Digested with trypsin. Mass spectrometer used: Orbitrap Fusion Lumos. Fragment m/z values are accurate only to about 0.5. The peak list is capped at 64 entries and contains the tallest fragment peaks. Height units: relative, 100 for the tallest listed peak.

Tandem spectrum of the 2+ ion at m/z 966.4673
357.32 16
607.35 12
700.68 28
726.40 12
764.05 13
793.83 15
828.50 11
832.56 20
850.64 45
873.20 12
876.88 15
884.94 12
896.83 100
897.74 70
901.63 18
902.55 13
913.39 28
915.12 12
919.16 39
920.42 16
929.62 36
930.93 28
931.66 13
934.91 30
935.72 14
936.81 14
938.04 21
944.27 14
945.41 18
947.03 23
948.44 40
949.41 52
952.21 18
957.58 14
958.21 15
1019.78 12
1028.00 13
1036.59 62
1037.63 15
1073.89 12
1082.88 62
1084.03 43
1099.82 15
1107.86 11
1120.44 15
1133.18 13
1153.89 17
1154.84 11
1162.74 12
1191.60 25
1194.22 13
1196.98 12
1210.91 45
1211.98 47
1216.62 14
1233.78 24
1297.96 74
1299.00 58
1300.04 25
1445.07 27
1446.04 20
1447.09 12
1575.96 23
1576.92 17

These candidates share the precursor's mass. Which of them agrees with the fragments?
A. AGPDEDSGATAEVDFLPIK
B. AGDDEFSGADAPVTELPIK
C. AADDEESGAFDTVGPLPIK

AGDDEFSGADAPVTELPIK, candidate B. Matched b and y ions by option: 5 for A, 14 for B and 4 for C.

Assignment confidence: 99%
Peak assignments: 700.68 is y6, 896.83 is y8, 1082.88 is y10, 1153.89 is y11, 1210.91 is y12, 1297.96 is y13, 1445.07 is y14, 850.64 is b9, 1036.59 is b11, 1575.96 is b16, 832.56 is b9-H2O, 957.58 is parent-H2O++, 897.74 is y8 isotope, 1037.63 is b11 isotope, 1084.03 is y10 isotope, 1154.84 is y11 isotope, 1299.00 is y13 isotope, 1446.04 is y14 isotope, 1576.92 is b16 isotope